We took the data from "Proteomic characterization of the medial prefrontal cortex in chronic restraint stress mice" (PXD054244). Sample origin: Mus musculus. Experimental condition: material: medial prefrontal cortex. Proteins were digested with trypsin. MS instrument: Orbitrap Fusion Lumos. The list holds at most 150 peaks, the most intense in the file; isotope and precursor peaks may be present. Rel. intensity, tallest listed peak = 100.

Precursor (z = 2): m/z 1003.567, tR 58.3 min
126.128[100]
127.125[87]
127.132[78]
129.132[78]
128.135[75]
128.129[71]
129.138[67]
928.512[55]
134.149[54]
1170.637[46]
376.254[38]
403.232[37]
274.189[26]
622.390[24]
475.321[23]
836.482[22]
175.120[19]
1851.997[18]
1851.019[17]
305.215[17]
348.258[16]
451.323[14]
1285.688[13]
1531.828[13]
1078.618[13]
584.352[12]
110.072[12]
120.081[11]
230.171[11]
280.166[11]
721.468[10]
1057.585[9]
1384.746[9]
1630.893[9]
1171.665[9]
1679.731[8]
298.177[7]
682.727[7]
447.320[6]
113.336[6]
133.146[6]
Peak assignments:
m/z 175.12: y1
m/z 274.19: y2
m/z 403.23: y3
m/z 928.51: y8
m/z 1170.64: y10
m/z 1285.69: y11
m/z 1384.75: y12
m/z 1531.83: y13
m/z 1630.89: y14
m/z 376.25: b1
m/z 475.32: b2
m/z 622.39: b3
m/z 721.47: b4
m/z 836.48: b5
m/z 1078.62: b7
m/z 348.26: a1
m/z 447.32: a2
m/z 280.17: internal PTV-H2O
m/z 298.18: internal PTV
m/z 120.08: imm(F)
m/z 305.22: intact tag
m/z 126.13: reporter ion
m/z 127.13: reporter ion
m/z 127.13: reporter ion
m/z 128.13: reporter ion
m/z 128.14: reporter ion
m/z 129.13: reporter ion
m/z 129.14: reporter ion
m/z 133.15: reporter ion
m/z 134.15: reporter ion
Best candidate: (tmtpro)-AVFVDLEPTVIDEVR (99%)
Modifications: a TMTpro tag on the N-terminus
Intensity explained: 89%
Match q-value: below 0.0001
Neutral mass: 2005.119 Da
Order not shown by the fragments: L6-E7, P8-D12